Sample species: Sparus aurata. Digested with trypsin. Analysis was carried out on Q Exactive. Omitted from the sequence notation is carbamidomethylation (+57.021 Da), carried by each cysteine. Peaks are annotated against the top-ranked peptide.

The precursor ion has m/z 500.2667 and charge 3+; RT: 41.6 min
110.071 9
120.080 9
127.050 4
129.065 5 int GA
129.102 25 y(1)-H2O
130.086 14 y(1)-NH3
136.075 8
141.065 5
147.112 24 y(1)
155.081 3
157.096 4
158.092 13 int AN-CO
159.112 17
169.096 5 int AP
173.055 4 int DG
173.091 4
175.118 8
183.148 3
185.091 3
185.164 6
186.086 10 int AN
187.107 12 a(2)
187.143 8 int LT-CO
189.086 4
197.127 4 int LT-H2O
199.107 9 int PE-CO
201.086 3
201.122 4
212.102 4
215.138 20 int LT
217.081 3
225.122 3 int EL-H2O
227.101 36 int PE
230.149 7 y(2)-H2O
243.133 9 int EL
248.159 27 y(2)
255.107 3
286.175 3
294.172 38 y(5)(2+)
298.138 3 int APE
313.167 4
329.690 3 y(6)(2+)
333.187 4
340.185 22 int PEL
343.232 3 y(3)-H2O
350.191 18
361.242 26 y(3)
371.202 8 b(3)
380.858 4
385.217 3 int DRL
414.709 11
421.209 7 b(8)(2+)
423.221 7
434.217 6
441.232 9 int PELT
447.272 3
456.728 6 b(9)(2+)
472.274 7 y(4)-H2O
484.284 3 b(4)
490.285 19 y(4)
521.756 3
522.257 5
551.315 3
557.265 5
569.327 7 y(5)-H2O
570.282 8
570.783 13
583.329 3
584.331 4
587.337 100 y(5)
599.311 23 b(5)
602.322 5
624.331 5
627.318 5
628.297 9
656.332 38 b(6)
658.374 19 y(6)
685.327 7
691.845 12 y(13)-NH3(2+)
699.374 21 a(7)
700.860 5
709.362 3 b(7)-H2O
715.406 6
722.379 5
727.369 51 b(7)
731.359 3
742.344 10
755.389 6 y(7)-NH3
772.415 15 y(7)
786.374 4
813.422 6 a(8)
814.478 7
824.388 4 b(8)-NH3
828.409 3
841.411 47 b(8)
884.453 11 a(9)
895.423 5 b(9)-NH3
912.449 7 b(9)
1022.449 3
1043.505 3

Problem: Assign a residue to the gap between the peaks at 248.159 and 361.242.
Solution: The match is leucine or isoleucine (L/I): gap 113.083, residue mass 113.084.

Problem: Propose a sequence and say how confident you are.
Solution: VDRLDGANAPELTK [very high, 99%]

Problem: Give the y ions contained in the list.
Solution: y1, y2, y3, y4, y5, y6 and y7.

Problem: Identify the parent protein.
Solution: Glutaredoxin 3 (GLRX3, A0A671W679), residues 17 to 30.

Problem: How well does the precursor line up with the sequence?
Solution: By calculation the m/z is 500.2669, which means an error of -0.3 ppm.